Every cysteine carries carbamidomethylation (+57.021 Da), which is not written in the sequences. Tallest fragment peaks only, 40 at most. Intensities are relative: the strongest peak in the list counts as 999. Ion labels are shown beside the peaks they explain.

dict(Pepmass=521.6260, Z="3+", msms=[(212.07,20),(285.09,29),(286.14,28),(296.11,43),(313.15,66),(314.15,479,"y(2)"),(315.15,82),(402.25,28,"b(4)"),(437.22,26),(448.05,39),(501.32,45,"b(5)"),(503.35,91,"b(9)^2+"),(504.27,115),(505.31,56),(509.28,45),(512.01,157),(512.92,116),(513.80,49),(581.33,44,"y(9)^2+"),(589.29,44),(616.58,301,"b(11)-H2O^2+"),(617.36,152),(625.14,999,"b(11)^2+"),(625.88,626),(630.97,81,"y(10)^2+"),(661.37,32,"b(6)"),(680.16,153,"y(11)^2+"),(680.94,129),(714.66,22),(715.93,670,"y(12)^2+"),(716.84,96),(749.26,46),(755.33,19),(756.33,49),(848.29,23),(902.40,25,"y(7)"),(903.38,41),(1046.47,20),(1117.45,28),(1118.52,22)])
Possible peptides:
- K[Label:2H(4)]AVVVCPK[Label:2H(4)]DEDYK[Label:2H(4)] | confident
Modifications: a SILAC label on K1, a SILAC label on K8 and a SILAC label on K13
Chemical formula: C68H99[2H]12N17O22S
Precursor mass error: -0.1 ppm
Explained intensity: 57%
Bonds covered: 8 of 12
Protein match: Heterogeneous nuclear ribonucleoprotein U (HNRNPU, Q00839)

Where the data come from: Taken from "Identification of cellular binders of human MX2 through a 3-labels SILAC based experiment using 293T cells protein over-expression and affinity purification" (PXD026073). Species: Homo sapiens. The sample: strain: 293T; material: cell lysate; extract: streptavidin affinity purification. Digestion was done with trypsin. Tandem mass spectra were obtained on LTQ Orbitrap Velos. MS2 resolution: low (0.5 m/z tolerance).